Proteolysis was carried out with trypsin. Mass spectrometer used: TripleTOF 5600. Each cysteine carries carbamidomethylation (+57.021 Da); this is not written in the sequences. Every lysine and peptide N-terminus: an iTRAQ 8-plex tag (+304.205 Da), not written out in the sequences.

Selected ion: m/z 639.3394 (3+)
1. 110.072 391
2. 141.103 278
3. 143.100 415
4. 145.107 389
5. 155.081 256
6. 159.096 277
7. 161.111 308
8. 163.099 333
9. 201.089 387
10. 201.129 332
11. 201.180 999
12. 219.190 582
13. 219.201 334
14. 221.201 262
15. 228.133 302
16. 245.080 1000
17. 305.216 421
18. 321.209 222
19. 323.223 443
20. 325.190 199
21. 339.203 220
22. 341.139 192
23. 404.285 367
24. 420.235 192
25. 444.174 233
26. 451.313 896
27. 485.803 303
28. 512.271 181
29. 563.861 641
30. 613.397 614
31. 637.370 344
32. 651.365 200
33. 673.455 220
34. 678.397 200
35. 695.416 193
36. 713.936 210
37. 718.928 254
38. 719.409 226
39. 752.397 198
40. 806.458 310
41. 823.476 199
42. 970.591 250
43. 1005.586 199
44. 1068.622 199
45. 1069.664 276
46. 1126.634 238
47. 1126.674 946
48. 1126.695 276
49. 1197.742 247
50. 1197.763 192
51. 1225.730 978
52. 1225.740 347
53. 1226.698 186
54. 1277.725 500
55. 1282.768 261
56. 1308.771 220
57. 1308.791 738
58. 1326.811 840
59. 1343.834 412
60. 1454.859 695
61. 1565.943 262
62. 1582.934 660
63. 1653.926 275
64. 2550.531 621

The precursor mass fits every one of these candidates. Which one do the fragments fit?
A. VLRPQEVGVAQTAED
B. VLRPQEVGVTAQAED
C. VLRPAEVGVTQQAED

Pick C, VLRPAEVGVTQQAED.

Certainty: confident, 99%
Fragment annotation: 245.080 = y2-H2O; 404.285 = b1; 444.174 = y4-H2O; 485.803 = b6^2+; 673.455 = b3; 718.928 = b11-H2O^2+; 719.409 = b11-NH3^2+; 970.591 = b6; 1069.664 = b7; 1126.695 = b8; 1197.763 = a9; 1225.740 = b9; 1308.791 = b10-H2O; 1326.811 = b10; 1454.859 = b11; 1582.934 = b12; 1653.926 = b13